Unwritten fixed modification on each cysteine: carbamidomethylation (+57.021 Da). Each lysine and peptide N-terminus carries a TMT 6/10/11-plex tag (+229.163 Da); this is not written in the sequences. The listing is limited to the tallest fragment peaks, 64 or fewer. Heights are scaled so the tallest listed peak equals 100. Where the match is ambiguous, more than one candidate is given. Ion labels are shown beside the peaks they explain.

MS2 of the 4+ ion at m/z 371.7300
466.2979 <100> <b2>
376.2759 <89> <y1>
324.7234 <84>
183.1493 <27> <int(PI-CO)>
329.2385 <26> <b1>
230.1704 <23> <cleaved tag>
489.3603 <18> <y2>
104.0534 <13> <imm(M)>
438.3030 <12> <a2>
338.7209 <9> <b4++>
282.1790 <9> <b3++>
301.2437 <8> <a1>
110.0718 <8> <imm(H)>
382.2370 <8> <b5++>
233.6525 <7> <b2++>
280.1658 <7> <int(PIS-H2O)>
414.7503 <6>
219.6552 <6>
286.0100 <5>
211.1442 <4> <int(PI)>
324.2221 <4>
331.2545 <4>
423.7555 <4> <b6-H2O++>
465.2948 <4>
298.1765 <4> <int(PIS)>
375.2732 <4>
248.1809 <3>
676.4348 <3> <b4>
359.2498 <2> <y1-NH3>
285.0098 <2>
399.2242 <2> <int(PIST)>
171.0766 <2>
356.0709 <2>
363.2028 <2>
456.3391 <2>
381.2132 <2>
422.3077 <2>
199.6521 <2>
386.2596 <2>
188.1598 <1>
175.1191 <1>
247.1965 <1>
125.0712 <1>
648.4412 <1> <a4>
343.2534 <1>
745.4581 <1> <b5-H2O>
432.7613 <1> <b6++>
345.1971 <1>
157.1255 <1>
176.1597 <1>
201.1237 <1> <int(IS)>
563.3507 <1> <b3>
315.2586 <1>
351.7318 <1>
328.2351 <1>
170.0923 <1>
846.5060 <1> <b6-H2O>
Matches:
#1 VHPISTMIK (prob. 90%)
Formula: C62[13C]8H120N14[15N]2O16S
Calculated monoisotopic mass: 1482.8998 Da
Bonds covered: 8 of 8
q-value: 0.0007
Source protein: L-lactate dehydrogenase A chain (Ldha, P06151)
Location: 270-278
Order not shown by the fragments: none

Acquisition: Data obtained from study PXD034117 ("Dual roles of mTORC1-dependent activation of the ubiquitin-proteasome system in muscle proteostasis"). The sample under study is from Mus musculus. Sample details: material: skeletal muscle. The peptides result from digestion with trypsin. The mass spectrometer used for acquisition was Q Exactive HF.